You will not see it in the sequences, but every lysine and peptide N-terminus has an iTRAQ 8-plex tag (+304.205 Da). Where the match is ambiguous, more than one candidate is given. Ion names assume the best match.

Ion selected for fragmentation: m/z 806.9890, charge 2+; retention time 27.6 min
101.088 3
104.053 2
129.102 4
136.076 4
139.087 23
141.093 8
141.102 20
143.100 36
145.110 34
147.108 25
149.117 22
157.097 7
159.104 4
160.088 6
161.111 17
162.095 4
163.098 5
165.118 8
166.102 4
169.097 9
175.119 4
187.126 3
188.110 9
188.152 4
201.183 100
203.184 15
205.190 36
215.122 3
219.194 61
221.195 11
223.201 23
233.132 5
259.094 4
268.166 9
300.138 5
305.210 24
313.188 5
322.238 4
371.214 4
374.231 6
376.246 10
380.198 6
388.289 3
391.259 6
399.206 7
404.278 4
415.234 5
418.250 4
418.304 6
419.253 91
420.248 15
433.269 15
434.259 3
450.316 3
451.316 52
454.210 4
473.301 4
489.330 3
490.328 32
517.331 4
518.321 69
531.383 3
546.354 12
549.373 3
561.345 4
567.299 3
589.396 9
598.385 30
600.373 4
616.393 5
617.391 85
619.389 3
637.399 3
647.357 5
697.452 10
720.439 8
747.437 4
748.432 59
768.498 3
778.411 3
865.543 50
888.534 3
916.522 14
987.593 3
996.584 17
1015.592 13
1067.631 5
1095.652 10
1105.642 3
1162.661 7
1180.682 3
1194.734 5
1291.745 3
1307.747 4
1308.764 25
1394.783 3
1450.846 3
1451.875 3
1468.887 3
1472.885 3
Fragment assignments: 104.05 -> imm M, 141.10 -> int PA-CO, 169.10 -> int PA, 268.17 -> int PAV, 300.14 -> int MPA, 305.21 -> intact tag, 391.26 -> a_1, 399.21 -> int VMPA, 415.23 -> int PAVF, 419.25 -> b_1, 433.27 -> y_5++, 451.32 -> y_1, 490.33 -> a_2, 518.32 -> b_2, 589.40 -> a_3, 598.39 -> y_2, 600.37 -> b_3-NH3, 617.39 -> b_3, 697.45 -> y_3, 720.44 -> a_4, 748.43 -> b_4, 768.50 -> y_4, 865.54 -> y_5, 916.52 -> b_6, 987.59 -> a_7, 996.58 -> y_6, 1015.59 -> b_7, 1095.65 -> y_7, 1162.66 -> b_8, 1194.73 -> y_8
Best match: NVVMPAVFK
ID confidence: 99%
Molecular formula: C61[13C]14H125N17[15N]2O17S; Calculated mass: 1611.9632 Da; Bonds covered: 8 of 8; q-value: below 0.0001; Protein's organism: Acanthochromis polyacanthus; Observed mass: 1611.963 Da

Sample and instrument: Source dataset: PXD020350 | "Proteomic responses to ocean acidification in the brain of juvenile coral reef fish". Source species: Acanthochromis polyacanthus. The sample: material: whole brain; time: juvenile, 5 weeks old; extract: protein, tryptic peptides, SCX fractionated; mixed channels: control and elevated CO2 (short-term, long-term, inter-generational) for sensitive and tolerant parental phenotypes. Digestion protease: trypsin. MS used: Q Exactive HF.